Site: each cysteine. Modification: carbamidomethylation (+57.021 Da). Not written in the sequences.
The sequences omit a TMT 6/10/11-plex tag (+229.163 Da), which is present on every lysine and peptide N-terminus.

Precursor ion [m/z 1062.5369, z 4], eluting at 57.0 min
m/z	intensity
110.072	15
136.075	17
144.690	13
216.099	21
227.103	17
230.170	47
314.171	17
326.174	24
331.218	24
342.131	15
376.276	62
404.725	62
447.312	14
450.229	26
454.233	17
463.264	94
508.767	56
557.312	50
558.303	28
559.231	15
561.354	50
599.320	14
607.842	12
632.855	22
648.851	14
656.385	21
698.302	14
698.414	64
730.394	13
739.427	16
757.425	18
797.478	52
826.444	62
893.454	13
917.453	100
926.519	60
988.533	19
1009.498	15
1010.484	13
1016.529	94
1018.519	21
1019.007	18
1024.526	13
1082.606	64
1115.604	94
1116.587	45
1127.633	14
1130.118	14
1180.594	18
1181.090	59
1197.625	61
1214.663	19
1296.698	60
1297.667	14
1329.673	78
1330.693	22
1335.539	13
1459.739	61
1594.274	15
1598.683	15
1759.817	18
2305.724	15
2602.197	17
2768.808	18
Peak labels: 110.072 (H immonium) | 136.075 (Y immonium) | 216.099 (internal SQ) | 227.103 (internal PE) | 230.170 (tag ion) | 314.171 (internal VVD) | 331.218 (b1) | 342.131 (internal EDP) | 376.276 (y1) | 447.312 (y2) | 557.312 (b3) | 561.354 (y3) | 599.320 (y9²⁺) | 648.851 (y10²⁺) | 656.385 (b4) | 698.414 (y4) | 730.394 (y11²⁺) | 739.427 (b5-H2O) | 757.425 (b5) | 797.478 (y5) | 917.453 (b6) | 926.519 (y6) | 988.533 (a7) | 1009.498 (y15-NH3²⁺) | 1016.529 (b7) | 1082.606 (y8) | 1115.604 (b8) | 1180.594 (y18²⁺) | 1197.625 (y9) | 1214.663 (b9) | 1296.698 (y10) | 1329.673 (b10) | 1459.739 (y23²⁺)
Possible peptides:
1) TPEVTCVVVDVSQEDPEVQFNWYVDGVEVHNAK (prob. 99%)
Mods: only the fixed ones; Elemental formula: C183[13C]8H290N44[15N]2O61S; Theoretical neutral mass: 4246.0934 Da; Mass error: +5.9 ppm; Share of listed intensity explained: 62%; Cleavages seen: 20 of 32; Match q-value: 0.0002; Protein's organism: Homo sapiens

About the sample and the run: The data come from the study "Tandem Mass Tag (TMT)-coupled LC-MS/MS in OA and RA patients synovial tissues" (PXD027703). The sample analysed here came from Homo sapiens. Protease: trypsin. Instrument and fragmentation method: Q Exactive, HCD.